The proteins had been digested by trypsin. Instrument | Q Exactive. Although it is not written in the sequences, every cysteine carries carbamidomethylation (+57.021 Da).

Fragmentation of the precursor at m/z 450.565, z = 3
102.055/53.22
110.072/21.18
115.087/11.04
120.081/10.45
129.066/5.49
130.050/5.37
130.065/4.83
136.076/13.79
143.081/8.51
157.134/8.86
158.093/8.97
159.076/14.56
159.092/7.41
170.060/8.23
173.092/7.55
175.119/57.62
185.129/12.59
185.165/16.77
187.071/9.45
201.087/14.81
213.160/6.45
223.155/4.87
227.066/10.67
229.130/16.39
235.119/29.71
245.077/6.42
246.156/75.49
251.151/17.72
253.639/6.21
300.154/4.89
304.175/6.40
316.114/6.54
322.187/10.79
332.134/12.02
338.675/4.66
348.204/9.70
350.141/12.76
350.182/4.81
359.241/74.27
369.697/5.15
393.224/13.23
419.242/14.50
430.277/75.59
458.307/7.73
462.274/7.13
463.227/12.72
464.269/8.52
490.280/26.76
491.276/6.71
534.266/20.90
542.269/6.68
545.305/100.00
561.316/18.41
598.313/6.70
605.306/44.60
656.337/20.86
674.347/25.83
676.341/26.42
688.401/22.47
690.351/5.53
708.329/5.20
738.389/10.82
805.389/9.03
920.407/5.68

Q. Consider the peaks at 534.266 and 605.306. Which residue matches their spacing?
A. Gap of 71.040 observed, consistent with residue mass 71.037 for alanine (A).

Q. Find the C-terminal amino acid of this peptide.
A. R = arginine.

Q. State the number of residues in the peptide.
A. Its length is 13 residues.

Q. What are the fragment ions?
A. 545.305 -> y5; 430.277 -> y4; 246.156 -> y2; 359.241 -> y3; 175.119 -> y1; 102.055 -> imm. E; 605.306 -> b6; 235.119 -> int. PH; 490.280 -> int. PHLAA; 676.341 -> b7; 674.347 -> y6; 110.072 -> imm. H; 534.266 -> b5; 656.337 -> y6-H2O; 561.316 -> int. PHLAAA; 251.151 -> int. HL; 229.130 -> y2-NH3; 201.087 -> int. AE; 159.076 -> int. DA-CO; 419.242 -> int. PHLA; 393.224 -> int. HLAA; 463.227 -> b4; 185.129 -> int. LA; 332.134 -> b3-H2O; 115.087 -> int. AA-CO; 322.187 -> int. HLA; 227.066 -> int. ED-H2O; 348.204 -> int. PHL; 187.071 -> int. DA; 805.389 -> b8; 158.093 -> y1-NH3; 157.134 -> int. LA-CO; 143.081 -> int. AA; 173.092 -> int. AE-CO; 316.114 -> int. AED; 245.077 -> int. ED; 920.407 -> b9; 300.154 -> int. DAL; 223.155 -> int. HL-CO; 338.675 -> b7²⁺

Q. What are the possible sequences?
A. DPHLAAAEDALAR
How sure: 0.99

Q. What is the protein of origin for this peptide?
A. Thioredoxin (FRAAL5903, Q0RDE1), residues 143 to 155.

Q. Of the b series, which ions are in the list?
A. b4, b5, b6, b7, b8 and b9.

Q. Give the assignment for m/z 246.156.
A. m/z 246.156 is identified as y2, representing the last 2 residues (AR), charge 1+.